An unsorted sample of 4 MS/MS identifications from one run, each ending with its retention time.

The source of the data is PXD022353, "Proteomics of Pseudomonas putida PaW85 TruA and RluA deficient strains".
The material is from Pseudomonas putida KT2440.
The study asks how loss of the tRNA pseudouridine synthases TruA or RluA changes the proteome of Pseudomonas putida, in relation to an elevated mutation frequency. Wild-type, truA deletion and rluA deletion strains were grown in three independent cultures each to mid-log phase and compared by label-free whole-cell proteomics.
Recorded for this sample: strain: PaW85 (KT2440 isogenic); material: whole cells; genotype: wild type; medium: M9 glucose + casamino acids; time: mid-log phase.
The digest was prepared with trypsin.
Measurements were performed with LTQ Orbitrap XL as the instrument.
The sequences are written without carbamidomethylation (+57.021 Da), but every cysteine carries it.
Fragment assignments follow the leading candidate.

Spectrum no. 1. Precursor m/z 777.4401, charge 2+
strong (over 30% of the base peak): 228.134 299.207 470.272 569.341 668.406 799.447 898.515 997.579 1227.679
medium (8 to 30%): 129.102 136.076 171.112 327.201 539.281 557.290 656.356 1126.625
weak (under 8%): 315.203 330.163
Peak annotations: 171.11 b2 | 228.13 b3 | 299.21 a4 | 327.20 b4 | 330.16 int VTE | 470.27 y4 | 539.28 b6-H2O | 557.29 b6 | 569.34 y5 | 656.36 b7 | 668.41 y6 | 799.45 y7 | 898.52 y8 | 997.58 y9 | 1126.63 y10 | 1227.68 y11
Candidate: VAGVTEVVMVVPTPR
Confidence in the match: high
RT (min): 159.9

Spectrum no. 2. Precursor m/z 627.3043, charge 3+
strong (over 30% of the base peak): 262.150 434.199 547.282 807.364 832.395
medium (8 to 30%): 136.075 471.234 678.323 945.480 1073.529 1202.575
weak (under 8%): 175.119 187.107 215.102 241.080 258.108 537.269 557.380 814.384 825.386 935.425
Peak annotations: 136.08 imm. Y | 175.12 y1 | 258.11 int QE | 262.15 y2 | 434.20 y4 | 471.23 b4 | 537.27 b9 2+ | 547.28 y5 | 678.32 y6 | 807.36 y7 | 814.38 b7-H2O | 832.40 b7 | 935.43 y8 | 945.48 b8 | 1073.53 b9 | 1202.58 b10
Candidate: YGIHPTYIQEMLGDSR
Confidence in the match: high
RT (min): 173.3

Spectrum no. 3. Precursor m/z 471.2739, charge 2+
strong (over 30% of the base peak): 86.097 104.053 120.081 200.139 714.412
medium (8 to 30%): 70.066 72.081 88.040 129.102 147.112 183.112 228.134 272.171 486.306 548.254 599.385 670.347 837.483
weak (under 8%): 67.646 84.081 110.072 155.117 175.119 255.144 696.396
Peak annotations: 70.07 imm. P | 86.10 imm. L/I | 88.04 imm. D | 175.12 y1 | 200.14 a2 | 228.13 b2 | 255.14 y2-NH3 | 272.17 y2 | 486.31 y4 | 599.39 y5 | 696.40 y6-H2O | 714.41 y6
Candidate: NIDLTLPR
Confidence in the match: high
RT (min): 132.7

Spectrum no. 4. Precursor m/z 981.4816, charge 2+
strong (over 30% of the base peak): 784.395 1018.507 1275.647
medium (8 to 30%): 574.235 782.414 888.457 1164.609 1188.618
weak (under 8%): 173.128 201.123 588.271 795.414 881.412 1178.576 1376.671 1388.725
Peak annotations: 173.13 a2 | 201.12 b2 | 574.24 b5 | 588.27 y4 | 784.40 y6 | 881.41 y15 2+ | 1018.51 y8 | 1178.58 b11 | 1188.62 y10 | 1275.65 y11 | 1388.73 y12
Candidate: TVEDEISGLPHPVYYSR
Confidence in the match: fairly high
RT (min): 148.7